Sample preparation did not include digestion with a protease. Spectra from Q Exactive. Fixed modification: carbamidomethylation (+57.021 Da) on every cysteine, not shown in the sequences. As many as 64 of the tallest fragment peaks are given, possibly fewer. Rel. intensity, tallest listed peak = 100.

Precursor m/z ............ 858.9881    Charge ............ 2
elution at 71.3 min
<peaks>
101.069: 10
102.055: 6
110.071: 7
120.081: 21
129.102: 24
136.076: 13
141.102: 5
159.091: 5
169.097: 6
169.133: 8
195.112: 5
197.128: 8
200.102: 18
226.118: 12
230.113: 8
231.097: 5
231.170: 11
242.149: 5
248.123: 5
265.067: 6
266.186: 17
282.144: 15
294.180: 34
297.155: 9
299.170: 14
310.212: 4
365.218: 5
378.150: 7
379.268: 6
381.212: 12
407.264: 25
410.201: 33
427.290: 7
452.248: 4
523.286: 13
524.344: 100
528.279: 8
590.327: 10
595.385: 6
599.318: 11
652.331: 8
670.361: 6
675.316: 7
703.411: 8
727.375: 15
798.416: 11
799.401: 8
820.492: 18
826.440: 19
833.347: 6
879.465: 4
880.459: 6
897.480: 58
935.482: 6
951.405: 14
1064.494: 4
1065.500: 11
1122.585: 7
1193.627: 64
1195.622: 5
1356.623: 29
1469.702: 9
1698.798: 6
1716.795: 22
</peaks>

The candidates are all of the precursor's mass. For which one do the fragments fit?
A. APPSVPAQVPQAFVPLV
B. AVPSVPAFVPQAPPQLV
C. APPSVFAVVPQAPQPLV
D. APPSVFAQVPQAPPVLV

Result: D, APPSVFAQVPQAPPVLV. Count of matched b and y ions: 4 for A, 1 for B, 5 for C and 13 for D.

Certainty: 0.99
Ions assigned: 120.081: imm F | 141.102: a2 | 169.097: b2 | 231.170: y2 | 282.144: internal PPS | 294.180: internal PPV | 297.155: internal PQA | 299.170: internal AQV | 310.212: internal PVL | 365.218: internal APPV | 381.212: internal PPSV | 407.264: internal PPVL | 427.290: y4 | 452.248: b5 | 524.344: y5 | 528.279: internal PPSVF | 590.327: internal PQAPPV | 595.385: y6 | 599.318: b6 | 670.361: b7 | 798.416: b8 | 820.492: y8 | 879.465: b9-H2O | 880.459: b9-NH3 | 897.480: b9 | 1122.585: b11 | 1193.627: b12